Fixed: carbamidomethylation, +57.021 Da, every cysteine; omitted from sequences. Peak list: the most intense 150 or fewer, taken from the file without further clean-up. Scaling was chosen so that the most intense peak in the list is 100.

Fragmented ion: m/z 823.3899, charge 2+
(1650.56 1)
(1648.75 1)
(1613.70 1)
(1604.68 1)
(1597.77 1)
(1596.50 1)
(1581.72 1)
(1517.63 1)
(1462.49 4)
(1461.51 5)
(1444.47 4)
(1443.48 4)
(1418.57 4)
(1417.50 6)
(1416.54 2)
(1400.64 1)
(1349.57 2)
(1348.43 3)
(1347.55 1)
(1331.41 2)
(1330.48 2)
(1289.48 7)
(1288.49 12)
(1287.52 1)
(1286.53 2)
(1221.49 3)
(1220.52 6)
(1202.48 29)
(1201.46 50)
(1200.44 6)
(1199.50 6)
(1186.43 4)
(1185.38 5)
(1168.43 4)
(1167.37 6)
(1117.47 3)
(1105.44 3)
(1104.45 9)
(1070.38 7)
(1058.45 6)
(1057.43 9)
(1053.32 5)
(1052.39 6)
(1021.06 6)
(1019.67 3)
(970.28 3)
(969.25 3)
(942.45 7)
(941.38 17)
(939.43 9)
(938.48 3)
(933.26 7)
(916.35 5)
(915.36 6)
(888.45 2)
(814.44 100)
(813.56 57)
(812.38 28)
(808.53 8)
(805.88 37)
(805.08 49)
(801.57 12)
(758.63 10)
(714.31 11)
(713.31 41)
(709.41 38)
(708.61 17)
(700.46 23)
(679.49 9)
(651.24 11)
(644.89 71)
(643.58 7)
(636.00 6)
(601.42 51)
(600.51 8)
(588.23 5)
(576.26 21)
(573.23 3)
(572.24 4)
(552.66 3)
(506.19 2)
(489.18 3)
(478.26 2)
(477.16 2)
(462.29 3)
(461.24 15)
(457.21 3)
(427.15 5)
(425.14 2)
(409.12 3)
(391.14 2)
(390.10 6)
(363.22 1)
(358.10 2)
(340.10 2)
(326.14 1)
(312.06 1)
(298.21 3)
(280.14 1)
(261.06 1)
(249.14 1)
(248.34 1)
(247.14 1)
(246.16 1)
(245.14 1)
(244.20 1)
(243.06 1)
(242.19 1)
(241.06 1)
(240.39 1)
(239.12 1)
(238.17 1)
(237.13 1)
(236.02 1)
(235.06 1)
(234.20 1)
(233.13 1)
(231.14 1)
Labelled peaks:
298.21 → y2 +IR[Label:13C(6)15N(4)]
461.24 → y3 +Y
576.26 → y4 +D
713.31 → y5 +H
812.38 → y6 +V
941.38 → y7 +E
1104.45 → y8 +Y
552.66 → y8++
1201.46 → y9 +P
601.42 → y9++
1288.49 → y10 +S
644.89 → y10++
709.41 → y11++ +E
758.63 → y12++ +V
933.26 → b8
1070.38 → b9 +H
1185.38 → b10 +D
1348.43 → b11 +Y
1461.51 → b12 +I
700.46 → y11-H2O++
427.15 → b4-H2O
915.36 → b8-H2O
1052.39 → b9-H2O
1167.37 → b10-H2O
1330.48 → b11-H2O
814.44 → parent-H2O++
462.29 → y3 iso1
714.31 → y5 iso1
942.45 → y7 iso1
1053.32 → b9-H2O iso1
1105.44 → y8 iso1
1186.43 → b10 iso1
1202.48 → y9 iso1
1289.48 → y10 iso1
1331.41 → b11-H2O iso1
1349.57 → b11 iso1
1462.49 → b12 iso1
Best match: EVESPYEVHDYIR[Label:13C(6)15N(4)] (confidence 0.99)
Share of listed intensity explained: 62%; Protein: GRB10-interacting GYF protein 2 (GIGYF2, Q6Y7W6); Position in protein: 1163-1175; Protein's organism: Homo sapiens; Observed mass: 1644.765 Da

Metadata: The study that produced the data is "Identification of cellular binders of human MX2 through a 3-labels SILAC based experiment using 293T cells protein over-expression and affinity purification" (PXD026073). The material is from Homo sapiens. Conditions of this sample: strain: 293T; material: cell lysate; extract: streptavidin affinity purification. Enzyme: trypsin. For these measurements the instrument was LTQ Orbitrap Velos. The fragment scans are low resolution (about ±0.5 m/z).